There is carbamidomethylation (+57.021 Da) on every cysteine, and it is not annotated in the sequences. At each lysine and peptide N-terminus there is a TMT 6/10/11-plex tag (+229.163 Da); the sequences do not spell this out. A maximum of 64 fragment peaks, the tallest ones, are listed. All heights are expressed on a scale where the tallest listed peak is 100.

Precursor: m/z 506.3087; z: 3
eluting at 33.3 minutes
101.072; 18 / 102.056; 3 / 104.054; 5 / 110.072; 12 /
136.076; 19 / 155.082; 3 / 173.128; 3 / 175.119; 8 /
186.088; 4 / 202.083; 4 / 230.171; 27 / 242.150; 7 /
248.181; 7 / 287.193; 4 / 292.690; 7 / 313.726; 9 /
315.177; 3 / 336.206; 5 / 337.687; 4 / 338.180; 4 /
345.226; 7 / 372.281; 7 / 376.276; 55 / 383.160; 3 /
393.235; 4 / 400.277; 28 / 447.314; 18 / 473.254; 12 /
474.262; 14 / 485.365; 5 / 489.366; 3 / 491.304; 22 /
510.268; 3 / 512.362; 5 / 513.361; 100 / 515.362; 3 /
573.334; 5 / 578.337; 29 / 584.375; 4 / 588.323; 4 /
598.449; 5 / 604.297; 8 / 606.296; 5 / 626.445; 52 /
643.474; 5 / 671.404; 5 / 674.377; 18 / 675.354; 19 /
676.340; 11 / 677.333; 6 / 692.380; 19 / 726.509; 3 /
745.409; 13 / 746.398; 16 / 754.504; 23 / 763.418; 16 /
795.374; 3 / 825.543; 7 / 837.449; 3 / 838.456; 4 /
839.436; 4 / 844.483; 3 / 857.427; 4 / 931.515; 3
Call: GILLQANSDK - very strong
Chemical formula: C61[13C]8H119N15[15N]2O20 | Precursor error: +1.1 ppm | Source protein: Kinesin-like protein KIF1A (Kif1a, P33173) | Location: 1655-1664 | Species: Mus musculus
Peak identities:
  376.276 y1 +K
  491.304 y2 +D
  578.337 y3 +S
  692.380 y4 +N
  763.418 y5 +A
  287.193 b1 +G
  400.277 b2 +I
  513.361 b3 +L
  626.445 b4 +L
  754.504 b5 +Q
  825.543 b6 +A
  675.354 y4-NH3
  337.687 y4-H2O 2+
  338.180 y4-NH3 2+
  745.409 y5-H2O
  372.281 a2
  485.365 a3
  598.449 a4
  726.509 a5
  186.088 AN internal
  202.083 NS internal
  242.150 LQ internal
  101.072 imm. Q
  230.171 cleaved tag

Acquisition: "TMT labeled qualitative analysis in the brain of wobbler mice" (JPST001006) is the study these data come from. Biological source: Mus musculus. The peptides result from digestion with trypsin. Data acquired on Q Exactive.